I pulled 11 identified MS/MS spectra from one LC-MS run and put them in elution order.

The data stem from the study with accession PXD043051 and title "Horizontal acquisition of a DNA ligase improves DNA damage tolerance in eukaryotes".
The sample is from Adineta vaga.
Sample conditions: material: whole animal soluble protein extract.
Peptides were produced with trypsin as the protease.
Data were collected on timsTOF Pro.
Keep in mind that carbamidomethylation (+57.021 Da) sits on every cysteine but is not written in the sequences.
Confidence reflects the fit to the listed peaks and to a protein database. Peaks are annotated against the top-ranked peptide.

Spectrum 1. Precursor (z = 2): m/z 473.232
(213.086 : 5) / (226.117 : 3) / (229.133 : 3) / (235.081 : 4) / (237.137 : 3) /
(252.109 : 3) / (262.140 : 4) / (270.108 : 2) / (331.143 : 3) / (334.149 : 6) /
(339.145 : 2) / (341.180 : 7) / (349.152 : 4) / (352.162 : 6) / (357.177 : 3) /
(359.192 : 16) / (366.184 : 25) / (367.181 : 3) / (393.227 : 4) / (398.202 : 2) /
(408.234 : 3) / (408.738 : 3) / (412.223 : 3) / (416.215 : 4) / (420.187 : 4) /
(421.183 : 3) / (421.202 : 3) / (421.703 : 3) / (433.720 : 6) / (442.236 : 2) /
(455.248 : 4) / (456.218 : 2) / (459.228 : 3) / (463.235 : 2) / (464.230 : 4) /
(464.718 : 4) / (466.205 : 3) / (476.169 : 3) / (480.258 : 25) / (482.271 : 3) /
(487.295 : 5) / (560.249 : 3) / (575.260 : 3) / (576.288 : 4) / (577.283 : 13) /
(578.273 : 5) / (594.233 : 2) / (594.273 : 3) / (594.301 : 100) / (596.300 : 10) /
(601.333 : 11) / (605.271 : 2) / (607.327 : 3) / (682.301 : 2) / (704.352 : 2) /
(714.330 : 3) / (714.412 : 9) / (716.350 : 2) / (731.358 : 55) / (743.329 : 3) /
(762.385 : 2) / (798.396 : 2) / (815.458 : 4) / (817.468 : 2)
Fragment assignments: 594.301 y5, 731.358 y6, 366.184 y6^2+, 480.258 y4, 352.162 b3, 334.149 b3-H2O, 464.230 parent-H2O^2+, 576.288 y5-H2O, 464.718 parent-NH3^2+, 349.152 int(NSF), 393.227 y3, 420.187 int(NSFA), 466.205 b4, 252.109 int(HN), 714.330 y6-NH3, 331.143 int(NSF-H2O), 229.133 y2-NH3, 237.137 int(VH), 357.177 y6-H2O^2+, 463.235 y4-NH3, 682.301 b6-H2O, 339.145 int(HNS)
Sequences that fit:
  DVHNSFAR | 0.95

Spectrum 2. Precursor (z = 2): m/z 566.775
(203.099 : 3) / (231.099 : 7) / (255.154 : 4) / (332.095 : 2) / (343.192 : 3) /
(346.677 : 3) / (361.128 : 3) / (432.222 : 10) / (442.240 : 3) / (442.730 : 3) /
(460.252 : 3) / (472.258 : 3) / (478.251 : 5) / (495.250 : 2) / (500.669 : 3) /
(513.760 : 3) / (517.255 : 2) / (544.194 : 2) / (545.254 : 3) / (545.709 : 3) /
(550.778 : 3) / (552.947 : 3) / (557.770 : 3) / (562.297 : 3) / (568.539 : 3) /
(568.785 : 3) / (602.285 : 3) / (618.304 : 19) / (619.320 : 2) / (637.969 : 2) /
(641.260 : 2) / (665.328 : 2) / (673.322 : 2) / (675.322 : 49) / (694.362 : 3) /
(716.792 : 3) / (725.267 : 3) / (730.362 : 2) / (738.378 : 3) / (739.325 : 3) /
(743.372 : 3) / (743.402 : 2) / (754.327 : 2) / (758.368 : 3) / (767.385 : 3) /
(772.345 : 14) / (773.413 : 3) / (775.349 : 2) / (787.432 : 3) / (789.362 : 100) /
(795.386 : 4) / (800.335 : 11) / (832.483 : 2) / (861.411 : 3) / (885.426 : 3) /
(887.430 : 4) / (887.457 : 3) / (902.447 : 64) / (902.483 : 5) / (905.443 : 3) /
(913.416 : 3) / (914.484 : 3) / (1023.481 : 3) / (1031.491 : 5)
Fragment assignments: 789.362 y6, 902.447 y7, 675.322 y5, 618.304 y4, 772.345 y6-NH3, 432.222 y3, 231.099 b2, 1031.491 y8, 203.099 a2, 885.426 y7-NH3, 557.770 parent-H2O^2+, 442.730 y7-H2O^2+
Sequences that fit:
  TEINGWQER | 0.99

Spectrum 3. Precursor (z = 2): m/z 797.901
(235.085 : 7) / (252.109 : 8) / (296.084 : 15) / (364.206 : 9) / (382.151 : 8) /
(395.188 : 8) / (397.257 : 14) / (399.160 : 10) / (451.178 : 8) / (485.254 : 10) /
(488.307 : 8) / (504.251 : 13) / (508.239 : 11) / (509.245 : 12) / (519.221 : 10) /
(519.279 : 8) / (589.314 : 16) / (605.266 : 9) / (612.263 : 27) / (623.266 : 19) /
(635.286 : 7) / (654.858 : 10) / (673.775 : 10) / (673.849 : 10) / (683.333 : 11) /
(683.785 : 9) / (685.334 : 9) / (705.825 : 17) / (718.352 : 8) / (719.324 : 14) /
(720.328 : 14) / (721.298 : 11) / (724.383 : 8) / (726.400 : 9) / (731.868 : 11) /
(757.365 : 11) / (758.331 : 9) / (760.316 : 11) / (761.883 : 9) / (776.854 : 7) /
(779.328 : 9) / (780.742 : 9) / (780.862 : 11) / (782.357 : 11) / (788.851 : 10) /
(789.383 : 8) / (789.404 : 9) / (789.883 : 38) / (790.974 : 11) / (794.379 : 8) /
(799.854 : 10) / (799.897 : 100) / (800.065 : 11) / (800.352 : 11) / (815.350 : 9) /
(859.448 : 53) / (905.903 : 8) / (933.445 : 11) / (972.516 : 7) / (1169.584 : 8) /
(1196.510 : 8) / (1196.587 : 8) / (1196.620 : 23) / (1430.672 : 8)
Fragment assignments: 859.448 y8, 1196.620 y11, 623.266 b5, 719.324 b6-NH3, 731.868 y13-H2O^2+, 485.254 int(FHSL), 605.266 b5-H2O, 382.151 b3-NH3, 789.383 parent-NH3^2+, 252.109 b2, 718.352 b6-H2O, 235.085 b2-NH3, 972.516 y9
Sequences that fit:
  NHFHSLPCGASVIR | 0.90

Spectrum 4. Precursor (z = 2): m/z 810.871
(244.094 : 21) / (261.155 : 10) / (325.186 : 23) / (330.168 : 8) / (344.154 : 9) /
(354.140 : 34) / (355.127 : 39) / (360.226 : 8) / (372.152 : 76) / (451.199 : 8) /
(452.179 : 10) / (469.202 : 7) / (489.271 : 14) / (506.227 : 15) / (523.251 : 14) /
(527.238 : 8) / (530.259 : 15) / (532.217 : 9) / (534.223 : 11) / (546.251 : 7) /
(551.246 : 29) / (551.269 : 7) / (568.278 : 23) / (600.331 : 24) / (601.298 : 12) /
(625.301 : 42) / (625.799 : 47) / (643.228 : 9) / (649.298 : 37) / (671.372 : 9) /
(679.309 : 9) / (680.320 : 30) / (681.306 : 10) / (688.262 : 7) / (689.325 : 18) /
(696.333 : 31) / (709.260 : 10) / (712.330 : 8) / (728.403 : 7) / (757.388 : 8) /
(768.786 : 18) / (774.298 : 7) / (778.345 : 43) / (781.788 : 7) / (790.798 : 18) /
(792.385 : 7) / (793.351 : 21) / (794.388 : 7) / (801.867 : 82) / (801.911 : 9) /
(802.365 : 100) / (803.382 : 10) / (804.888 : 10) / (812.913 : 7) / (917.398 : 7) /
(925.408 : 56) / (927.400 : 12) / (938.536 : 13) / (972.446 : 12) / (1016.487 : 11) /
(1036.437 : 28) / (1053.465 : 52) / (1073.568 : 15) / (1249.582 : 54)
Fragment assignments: 802.365 parent-NH3^2+, 801.867 parent-H2O^2+, 372.152 b3, 925.408 y7, 1249.582 y10, 1053.465 y8, 625.799 y10^2+ 13C, 778.345 y6, 625.301 y10^2+, 355.127 b3-NH3, 649.298 y5, 354.140 b3-H2O, 696.333 b6, 680.320 y11-H2O^2+, 551.246 b5-NH3, 1036.437 y8-NH3, 325.186 int(QPV), 568.278 b5, 244.094 b2, 689.325 y11^2+, 489.271 y4, 601.298 int(PVQFE), 972.446 b8, 261.155 y2, 452.179 b4-NH3, 344.154 a3, 679.309 b6-NH3, 527.238 y8^2+, 451.199 b4-H2O, 360.226 y3, 469.202 b4
Sequences that fit:
  QDQPVQFECEVNK | 0.99

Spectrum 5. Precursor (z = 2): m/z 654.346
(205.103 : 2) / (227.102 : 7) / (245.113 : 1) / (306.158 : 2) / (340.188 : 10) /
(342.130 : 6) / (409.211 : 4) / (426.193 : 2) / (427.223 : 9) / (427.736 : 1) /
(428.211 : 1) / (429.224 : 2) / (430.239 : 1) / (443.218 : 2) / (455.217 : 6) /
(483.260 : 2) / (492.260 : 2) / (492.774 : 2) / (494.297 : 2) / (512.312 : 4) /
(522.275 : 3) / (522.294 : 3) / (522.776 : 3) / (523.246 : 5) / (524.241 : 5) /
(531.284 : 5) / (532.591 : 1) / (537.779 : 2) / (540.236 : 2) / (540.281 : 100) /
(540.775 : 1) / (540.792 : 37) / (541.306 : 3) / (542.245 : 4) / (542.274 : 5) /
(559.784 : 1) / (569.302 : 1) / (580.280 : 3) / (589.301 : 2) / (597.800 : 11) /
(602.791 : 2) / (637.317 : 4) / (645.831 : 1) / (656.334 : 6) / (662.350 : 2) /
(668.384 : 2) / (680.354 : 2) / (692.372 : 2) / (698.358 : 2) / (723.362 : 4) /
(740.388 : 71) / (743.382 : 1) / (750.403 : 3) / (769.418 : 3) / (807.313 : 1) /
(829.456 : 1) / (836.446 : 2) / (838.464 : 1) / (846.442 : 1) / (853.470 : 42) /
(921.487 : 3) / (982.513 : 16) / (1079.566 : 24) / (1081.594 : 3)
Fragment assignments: 740.388 y6, 853.470 y7, 1079.566 y9, 982.513 y8, 597.800 y10^2+, 340.188 int(PEL), 227.102 int(PE), 455.217 b4, 342.130 int(DPE), 531.284 y9-H2O^2+, 523.246 y4-NH3, 723.362 y6-NH3, 637.317 b6-H2O, 750.403 b7-H2O, 443.218 y3, 426.193 y3-NH3, 306.158 y2, 836.446 y7-NH3, 645.831 parent-NH3^2+
Sequences that fit:
  IDPELSLPHMR | 0.99

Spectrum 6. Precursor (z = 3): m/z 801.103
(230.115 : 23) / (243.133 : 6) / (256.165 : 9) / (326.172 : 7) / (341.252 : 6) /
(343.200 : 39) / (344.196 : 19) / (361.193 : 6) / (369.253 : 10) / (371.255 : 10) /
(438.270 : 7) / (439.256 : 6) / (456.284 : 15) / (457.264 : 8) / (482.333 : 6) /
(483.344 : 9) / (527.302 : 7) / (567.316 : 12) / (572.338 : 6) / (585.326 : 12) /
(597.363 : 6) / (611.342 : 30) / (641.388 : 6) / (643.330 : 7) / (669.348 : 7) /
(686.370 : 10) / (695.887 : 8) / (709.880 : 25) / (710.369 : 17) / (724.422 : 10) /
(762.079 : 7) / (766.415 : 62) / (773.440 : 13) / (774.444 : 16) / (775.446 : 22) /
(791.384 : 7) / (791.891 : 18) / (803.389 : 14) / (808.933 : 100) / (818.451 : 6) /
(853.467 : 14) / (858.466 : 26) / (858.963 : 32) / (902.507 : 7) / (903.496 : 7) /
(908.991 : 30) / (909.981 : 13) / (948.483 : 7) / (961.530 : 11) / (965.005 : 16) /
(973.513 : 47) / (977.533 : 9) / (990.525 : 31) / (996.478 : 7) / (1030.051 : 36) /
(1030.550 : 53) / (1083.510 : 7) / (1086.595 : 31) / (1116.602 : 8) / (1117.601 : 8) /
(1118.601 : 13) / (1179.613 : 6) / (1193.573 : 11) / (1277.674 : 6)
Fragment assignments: 766.415 b14-NH3^2+, 1030.550 y17^2+ 13C, 973.513 y16^2+, 343.200 b3, 1030.051 y17^2+, 858.963 y14^2+ 13C, 1086.595 y18^2+, 990.525 y7, 908.991 y15^2+, 611.342 y4, 858.466 y14^2+, 230.115 b2, 965.005 y16-NH3^2+, 456.284 b4, 853.467 y6, 585.326 b5, 567.316 b5-H2O, 686.370 b6, 724.422 y5, 695.887 y11^2+, 457.264 int(LLET), 438.270 b4-H2O, 326.172 b3-NH3, 669.348 b6-NH3, 439.256 b4-NH3, 243.133 int(LE), 1277.674 y10, 361.193 y2
Sequences that fit:
  TQLLETIPDISSIHELHIWR | 0.99

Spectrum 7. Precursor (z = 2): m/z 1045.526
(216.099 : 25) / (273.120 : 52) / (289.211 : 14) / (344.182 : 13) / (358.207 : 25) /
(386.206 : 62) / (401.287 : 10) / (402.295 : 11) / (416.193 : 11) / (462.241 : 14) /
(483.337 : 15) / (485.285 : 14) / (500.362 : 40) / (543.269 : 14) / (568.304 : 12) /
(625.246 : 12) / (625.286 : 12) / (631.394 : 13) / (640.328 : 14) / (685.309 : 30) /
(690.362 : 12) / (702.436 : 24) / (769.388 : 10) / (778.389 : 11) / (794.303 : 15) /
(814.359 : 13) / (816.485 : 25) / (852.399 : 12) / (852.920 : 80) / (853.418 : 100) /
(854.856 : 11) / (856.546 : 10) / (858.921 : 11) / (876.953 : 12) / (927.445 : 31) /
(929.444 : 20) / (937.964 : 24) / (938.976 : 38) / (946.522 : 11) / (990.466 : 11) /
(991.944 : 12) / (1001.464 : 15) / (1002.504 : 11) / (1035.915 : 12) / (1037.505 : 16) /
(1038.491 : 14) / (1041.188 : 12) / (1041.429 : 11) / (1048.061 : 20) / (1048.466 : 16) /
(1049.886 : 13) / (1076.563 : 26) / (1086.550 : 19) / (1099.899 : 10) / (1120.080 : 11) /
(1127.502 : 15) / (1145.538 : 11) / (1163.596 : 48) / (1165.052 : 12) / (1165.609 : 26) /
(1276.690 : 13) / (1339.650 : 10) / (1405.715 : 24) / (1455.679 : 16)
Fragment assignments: 853.418 y15^2+ 13C, 852.920 y15^2+, 386.206 b4, 273.120 b3, 1163.596 y10, 500.362 y4, 927.445 b9, 685.309 b7, 1076.563 y9, 216.099 b2, 358.207 a4, 816.485 y7, 702.436 y6, 1405.715 y12, 937.964 y17^2+, 929.444 y17-NH3^2+, 1127.502 b11-H2O, 483.337 y4-NH3, 814.359 b8, 1276.690 y11, 631.394 y5, 401.287 y3
Sequences that fit:
  SQGLPSDELSMENAMVILR | 0.99

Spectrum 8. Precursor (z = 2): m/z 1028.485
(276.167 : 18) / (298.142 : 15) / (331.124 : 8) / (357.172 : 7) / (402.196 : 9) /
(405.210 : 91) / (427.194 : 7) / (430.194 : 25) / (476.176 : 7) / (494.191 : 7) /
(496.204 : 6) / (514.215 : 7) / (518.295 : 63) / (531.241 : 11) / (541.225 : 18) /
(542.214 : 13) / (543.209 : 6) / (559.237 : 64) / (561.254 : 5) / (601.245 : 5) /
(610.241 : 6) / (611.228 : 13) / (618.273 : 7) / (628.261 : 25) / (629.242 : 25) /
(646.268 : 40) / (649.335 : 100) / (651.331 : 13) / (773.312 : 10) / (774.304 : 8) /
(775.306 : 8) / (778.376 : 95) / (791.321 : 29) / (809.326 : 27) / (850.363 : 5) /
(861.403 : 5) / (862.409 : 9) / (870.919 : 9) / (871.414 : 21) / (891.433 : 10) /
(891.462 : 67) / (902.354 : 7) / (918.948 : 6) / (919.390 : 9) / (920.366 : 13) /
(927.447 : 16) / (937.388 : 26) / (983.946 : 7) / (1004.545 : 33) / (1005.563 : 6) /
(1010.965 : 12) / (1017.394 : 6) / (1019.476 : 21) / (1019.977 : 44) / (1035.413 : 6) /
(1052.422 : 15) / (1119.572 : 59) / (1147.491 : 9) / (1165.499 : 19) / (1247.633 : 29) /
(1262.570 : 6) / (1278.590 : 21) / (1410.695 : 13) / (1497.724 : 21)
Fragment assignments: 649.335 y5, 778.376 y6, 405.210 y3, 891.462 y7, 559.237 b5, 518.295 y4, 1119.572 y9, 1019.977 parent-NH3^2+, 646.268 b6, 1004.545 y8, 791.321 b7-H2O, 1247.633 y10, 809.326 b7, 937.388 b8, 629.242 b6-NH3, 430.194 b4, 628.261 b6-H2O, 1019.476 parent-H2O^2+, 1278.590 b11, 1497.724 y12, 1165.499 b10, 541.225 b5-H2O, 276.167 y2, 927.447 y15^2+, 1052.422 b9, 298.142 b3-H2O, 920.366 b8-NH3, 542.214 b5-NH3, 1410.695 y11, 531.241 a5, 402.196 a4, 1147.491 b10-H2O, 331.124 int(NES), 618.273 a6, 494.191 int(NESY)
Sequences that fit:
  DSLNESYQDLLEMIETR | 0.99

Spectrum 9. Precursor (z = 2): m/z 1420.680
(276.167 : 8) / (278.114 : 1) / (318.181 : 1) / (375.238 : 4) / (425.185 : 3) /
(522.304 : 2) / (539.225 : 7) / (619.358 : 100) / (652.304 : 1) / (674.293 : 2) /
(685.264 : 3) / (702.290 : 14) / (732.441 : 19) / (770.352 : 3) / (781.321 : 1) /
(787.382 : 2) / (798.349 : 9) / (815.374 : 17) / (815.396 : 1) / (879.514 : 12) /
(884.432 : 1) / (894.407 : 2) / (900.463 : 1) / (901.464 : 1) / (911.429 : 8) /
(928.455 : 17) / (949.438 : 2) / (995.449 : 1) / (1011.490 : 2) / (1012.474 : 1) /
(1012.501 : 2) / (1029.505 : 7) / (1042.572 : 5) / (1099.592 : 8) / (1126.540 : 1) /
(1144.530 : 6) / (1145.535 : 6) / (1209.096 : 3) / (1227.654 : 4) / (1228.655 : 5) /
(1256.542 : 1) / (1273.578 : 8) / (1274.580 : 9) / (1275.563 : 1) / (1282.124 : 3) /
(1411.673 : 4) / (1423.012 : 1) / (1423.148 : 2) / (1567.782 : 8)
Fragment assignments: 619.358 y5, 732.441 y6, 928.455 b7, 815.374 b6, 702.290 b5, 879.514 y7, 798.349 b6-NH3, 1274.580 b10 13C, 911.429 b7-NH3, 1099.592 y9, 276.167 y2, 1273.578 b10, 1567.782 y13, 1029.505 b8, 539.225 b4, 1145.535 b9 13C, 1144.530 b9, 1042.572 y8, 1228.655 y10 13C, 375.238 y3, 1411.673 parent-H2O^2+, 1227.654 y10, 425.185 b3, 1282.124 y21^2+, 685.264 b5-NH3, 674.293 a5, 522.304 y4, 1012.501 b8-H2O 13C, 1011.490 b8-H2O, 787.382 a6, 1256.542 b10-NH3, 1012.474 b8-NH3, 278.114 b2, 901.464 a7 13C, 900.463 a7
Sequences that fit:
  NYFNYLLTDEPQDQGYFIPFVTR | 0.99

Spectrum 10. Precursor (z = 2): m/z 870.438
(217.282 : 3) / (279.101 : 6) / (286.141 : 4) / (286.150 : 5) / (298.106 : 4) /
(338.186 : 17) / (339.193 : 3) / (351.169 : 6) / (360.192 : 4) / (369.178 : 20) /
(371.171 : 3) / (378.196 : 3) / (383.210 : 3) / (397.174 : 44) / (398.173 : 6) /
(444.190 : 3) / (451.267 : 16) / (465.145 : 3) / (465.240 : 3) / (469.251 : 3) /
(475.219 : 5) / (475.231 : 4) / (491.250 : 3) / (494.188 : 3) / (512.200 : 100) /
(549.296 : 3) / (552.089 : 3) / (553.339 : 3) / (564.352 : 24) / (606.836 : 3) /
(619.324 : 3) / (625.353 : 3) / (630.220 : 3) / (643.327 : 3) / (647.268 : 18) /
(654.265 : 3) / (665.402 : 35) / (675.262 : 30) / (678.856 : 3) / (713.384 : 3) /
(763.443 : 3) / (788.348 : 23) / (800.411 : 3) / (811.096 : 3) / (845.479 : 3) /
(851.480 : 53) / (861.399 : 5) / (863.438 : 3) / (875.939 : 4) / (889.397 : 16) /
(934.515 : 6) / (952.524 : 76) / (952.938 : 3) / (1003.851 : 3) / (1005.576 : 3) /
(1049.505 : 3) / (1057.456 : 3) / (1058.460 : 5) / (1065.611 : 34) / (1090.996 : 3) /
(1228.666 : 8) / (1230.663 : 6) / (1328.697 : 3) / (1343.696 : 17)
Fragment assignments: 512.200 b5, 952.524 y7, 851.480 y6, 397.174 b4, 665.402 y5, 1065.611 y8, 675.262 b6, 564.352 y4, 788.348 b7, 369.178 a4, 647.268 a6, 1343.696 y10, 338.186 y2, 889.397 b8, 451.267 y3, 1228.666 y9, 934.515 y7-H2O, 861.399 a8, 1058.460 b9-NH3, 286.141 int(DAV), 298.106 b3, 1057.456 b9-H2O, 494.188 b5-H2O, 713.384 y11-NH3^2+, 491.250 int(VDYL)
Sequences that fit:
  [-17.0265]-QDAVDYLTWTLLYR | 0.99

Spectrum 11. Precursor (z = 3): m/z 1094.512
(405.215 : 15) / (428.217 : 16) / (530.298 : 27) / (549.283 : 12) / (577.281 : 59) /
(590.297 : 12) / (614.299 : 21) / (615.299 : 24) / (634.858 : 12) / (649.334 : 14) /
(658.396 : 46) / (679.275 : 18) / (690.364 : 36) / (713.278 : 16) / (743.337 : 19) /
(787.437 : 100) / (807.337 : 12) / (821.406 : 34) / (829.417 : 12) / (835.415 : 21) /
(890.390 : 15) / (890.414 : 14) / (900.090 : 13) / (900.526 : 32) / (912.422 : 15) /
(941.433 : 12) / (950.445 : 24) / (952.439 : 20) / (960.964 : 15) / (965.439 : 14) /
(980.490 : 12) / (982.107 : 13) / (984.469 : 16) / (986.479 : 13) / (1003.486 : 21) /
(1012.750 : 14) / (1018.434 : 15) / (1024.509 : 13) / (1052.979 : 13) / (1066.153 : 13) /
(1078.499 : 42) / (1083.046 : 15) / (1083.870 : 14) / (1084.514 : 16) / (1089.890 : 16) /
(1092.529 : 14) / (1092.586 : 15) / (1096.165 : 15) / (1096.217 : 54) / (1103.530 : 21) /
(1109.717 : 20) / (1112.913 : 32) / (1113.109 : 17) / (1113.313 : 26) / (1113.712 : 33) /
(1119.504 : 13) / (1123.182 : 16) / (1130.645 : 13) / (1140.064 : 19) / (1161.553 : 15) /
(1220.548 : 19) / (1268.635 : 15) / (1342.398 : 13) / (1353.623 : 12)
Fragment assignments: 577.281 b6, 1078.499 y8, 690.364 b7, 821.406 b8, 950.445 y7, 835.415 y6, 984.469 b9, 649.334 y5, 549.283 a6
Sequences that fit:
  GAMGFILMYDITNEESFNAVQDWCTQIK | 0.90